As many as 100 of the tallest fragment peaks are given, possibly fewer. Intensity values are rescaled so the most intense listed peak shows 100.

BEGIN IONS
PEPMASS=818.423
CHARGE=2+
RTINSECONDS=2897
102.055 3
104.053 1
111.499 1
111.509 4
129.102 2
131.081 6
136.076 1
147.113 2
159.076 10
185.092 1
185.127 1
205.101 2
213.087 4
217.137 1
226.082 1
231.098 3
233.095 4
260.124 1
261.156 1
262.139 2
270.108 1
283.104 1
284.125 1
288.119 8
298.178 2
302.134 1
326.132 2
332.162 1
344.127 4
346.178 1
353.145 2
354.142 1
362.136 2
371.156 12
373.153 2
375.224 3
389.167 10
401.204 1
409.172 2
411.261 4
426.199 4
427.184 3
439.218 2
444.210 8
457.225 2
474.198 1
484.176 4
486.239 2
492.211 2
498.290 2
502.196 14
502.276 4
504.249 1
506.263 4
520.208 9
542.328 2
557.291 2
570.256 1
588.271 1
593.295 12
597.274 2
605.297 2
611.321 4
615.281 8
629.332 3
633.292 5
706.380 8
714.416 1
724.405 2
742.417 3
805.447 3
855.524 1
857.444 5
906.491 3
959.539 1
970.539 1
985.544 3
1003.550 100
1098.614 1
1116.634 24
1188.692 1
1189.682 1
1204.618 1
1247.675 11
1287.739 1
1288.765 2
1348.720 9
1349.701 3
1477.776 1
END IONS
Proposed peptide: SAETMLPTVISMLDK (0.99)
Calculated monoisotopic mass: 1634.8259 Da | Cleavages seen: 13 of 14 | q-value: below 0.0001 | Source protein: Small ribosomal subunit protein bS20 (rpsT, F0RGD7) | Protein's organism: Cellulophaga lytica | Neutral mass: 1634.831 Da
Peaks accounted for:
ion	m/z
y9	1003.550
y10	1116.634
b5-H2O	502.196
y5	593.295
b4-H2O	371.156
y11	1247.675
b2	159.076
b4	389.167
b5	520.208
y12	1348.720
y6	706.380
b3	288.119
b6-H2O	615.281
a2	131.081
b6	633.292
ETM-H2O internal	344.127
y9(2+)	502.276
TM internal	233.095
ET-H2O internal	213.087
y4	506.263
LPTV internal	411.261
y9-H2O	985.544
PTVISM internal	629.332
ET internal	231.098
y8	906.491
immonium E	102.055
y3	375.224
y7	805.447
PTV internal	298.178
ETM internal	362.136
y1-H2O	129.102
PTVIS internal	498.290
y1	147.113
y2	262.139
a5	492.211
TM-CO internal	205.101
a6	605.297
TML internal	346.178
immonium M	104.053
AET internal	302.134
b3-H2O	270.108
y13	1477.776
AET-H2O internal	284.125
ISM internal	332.162
a3	260.124
y10-H2O	1098.614

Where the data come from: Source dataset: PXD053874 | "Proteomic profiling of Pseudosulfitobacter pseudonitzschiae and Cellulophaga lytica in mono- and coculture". Organisms in this study: Cellulophaga lytica and Pseudosulfitobacter pseudonitzschiae. Sample details: material: cells from agar colonies; medium: RMAR agar (1.2% agar). Enzymatic digestion was performed using trypsin. Fragmentation was carried out by HCD, with Orbitrap Exploris 480 as the instrument.